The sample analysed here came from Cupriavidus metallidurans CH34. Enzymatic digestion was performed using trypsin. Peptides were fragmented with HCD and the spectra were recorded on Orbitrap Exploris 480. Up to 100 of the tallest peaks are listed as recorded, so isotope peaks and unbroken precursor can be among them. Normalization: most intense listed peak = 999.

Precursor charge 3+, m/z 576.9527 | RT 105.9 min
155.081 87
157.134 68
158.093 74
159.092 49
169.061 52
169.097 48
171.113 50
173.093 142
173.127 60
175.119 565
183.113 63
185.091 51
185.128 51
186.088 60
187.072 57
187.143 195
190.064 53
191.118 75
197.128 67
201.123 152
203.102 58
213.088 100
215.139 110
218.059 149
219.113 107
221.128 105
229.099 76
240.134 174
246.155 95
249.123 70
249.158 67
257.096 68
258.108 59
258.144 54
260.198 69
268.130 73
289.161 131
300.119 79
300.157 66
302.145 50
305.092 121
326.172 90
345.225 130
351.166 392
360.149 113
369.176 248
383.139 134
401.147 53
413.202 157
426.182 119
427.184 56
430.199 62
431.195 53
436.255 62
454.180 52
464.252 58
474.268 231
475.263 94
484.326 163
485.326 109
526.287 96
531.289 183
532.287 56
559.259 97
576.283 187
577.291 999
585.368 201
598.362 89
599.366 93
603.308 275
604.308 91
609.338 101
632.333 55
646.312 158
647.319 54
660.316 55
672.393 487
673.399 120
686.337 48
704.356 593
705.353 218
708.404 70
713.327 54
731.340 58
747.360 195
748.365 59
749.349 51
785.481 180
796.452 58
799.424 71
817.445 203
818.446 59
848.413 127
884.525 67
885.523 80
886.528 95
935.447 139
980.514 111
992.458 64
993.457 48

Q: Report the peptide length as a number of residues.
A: The peptide is 15 residues long.

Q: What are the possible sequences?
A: TAEQFTAYLTEEVAR
Reliability: 0.99

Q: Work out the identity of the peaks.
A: 155.081 -> b2-18, 158.093 -> y1-17, 173.093 -> b2, 175.119 -> y1, 246.155 -> y2, 300.157 -> int(EVA), 345.225 -> y3, 430.199 -> b4, 474.268 -> y4, 559.259 -> b5-18, 603.308 -> y5, 604.308 -> y5 13C, 704.356 -> y6, 731.340 -> b7-18, 749.349 -> b7, 799.424 -> y7-18, 817.445 -> y7, 818.446 -> y7 13C, 980.514 -> y8

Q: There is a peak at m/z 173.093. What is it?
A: The identity of the m/z 173.093 peak is b2: the first 2 residues (TA), charge 1+.

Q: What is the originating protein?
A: Extra-cytoplasmic solute receptor protein (bug, Q1LBZ3), residues 298 to 312.

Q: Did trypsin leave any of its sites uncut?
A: Missed cleavages: none.